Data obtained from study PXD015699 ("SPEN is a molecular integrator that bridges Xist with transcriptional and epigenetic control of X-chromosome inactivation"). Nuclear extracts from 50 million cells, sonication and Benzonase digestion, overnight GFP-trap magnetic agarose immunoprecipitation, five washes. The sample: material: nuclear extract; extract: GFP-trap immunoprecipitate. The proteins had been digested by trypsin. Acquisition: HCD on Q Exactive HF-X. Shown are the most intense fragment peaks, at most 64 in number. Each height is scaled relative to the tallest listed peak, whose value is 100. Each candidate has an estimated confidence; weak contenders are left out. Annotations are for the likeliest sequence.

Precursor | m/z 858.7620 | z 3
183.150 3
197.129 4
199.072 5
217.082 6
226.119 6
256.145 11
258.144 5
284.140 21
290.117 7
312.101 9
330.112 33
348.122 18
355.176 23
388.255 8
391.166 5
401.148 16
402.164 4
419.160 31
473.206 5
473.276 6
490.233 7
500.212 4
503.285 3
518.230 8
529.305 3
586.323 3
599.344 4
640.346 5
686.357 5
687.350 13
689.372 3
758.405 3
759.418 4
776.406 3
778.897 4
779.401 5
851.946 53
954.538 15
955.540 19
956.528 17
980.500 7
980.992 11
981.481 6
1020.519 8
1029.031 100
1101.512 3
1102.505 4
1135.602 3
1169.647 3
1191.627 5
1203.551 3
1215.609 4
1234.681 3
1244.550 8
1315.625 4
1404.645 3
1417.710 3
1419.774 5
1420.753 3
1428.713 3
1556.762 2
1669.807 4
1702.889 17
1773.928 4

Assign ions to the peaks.
197.129 is int(VP), 199.072 is b2-H2O, 217.082 is b2, 226.119 is int(APG), 256.145 is int(PW-CO), 258.144 is y2-NH3, 284.140 is int(PW), 290.117 is int(SMA), 330.112 is b3-H2O, 348.122 is b3, 355.176 is int(PWA), 388.255 is y3, 391.166 is a4, 401.148 is b4-H2O, 419.160 is b4, 490.233 is a5, 500.212 is b5-H2O, 503.285 is y4, 518.230 is b5, 640.346 is y5, 851.946 is y15(2+), 980.500 is y17(2+), 1020.519 is y18-NH3(2+), 1029.031 is y18(2+), 1135.602 is y9, 1234.681 is y10, 1419.774 is y12, 1702.889 is y15, 1773.928 is y16

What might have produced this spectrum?
ESMAVPWAPGENAVLRPEHDIQK, high, 99%